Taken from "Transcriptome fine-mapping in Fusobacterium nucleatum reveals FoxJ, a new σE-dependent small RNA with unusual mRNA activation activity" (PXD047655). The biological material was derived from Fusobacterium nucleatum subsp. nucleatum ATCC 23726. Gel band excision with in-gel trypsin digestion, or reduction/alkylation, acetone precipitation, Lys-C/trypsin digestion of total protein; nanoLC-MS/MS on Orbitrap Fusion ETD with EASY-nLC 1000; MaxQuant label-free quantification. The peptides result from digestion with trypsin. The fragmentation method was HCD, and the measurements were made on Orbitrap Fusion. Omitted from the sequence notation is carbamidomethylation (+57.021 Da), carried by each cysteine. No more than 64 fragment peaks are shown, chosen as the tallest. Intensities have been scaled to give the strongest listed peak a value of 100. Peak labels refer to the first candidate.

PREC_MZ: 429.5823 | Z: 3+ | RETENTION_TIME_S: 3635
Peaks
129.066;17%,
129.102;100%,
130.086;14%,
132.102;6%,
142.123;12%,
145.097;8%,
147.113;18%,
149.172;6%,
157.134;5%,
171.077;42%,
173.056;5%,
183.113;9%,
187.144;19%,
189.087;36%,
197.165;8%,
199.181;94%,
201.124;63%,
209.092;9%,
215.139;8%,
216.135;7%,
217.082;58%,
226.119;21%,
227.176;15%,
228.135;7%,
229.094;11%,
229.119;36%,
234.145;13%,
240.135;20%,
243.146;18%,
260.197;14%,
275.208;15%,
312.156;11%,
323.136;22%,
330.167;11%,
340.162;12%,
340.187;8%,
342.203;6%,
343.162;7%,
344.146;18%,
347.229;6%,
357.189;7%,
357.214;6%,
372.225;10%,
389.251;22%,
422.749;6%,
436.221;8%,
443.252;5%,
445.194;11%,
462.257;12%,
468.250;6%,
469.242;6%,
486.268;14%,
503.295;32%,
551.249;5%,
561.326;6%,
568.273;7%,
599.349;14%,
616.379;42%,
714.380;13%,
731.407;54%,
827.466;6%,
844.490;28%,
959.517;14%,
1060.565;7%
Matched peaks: 147.113 is y1, 275.208 is y2, 389.251 is y3, 503.295 is y4, 616.379 is y5, 731.407 is y6, 844.490 is y7, 422.749 is y7++, 959.517 is y8, 1060.565 is y9, 227.176 is b2, 443.252 is b4, 129.102 is y1-H2O, 130.086 is y1-NH3, 372.225 is y3-NH3, 486.268 is y4-NH3, 599.349 is y5-NH3, 714.380 is y6-NH3, 827.466 is y7-NH3, 199.181 is a2, 312.156 is internal ITD-H2O, 330.167 is internal ITD, 342.203 is internal LDL, 343.162 is internal DLN, 344.146 is internal DLD, 357.189 is internal NNK, 445.194 is internal TDLD
Peptide: IITDLDLNNKK (toss-up) / LITDLDLNNKK (toss-up)
Precursor neutral mass: 1285.725 Da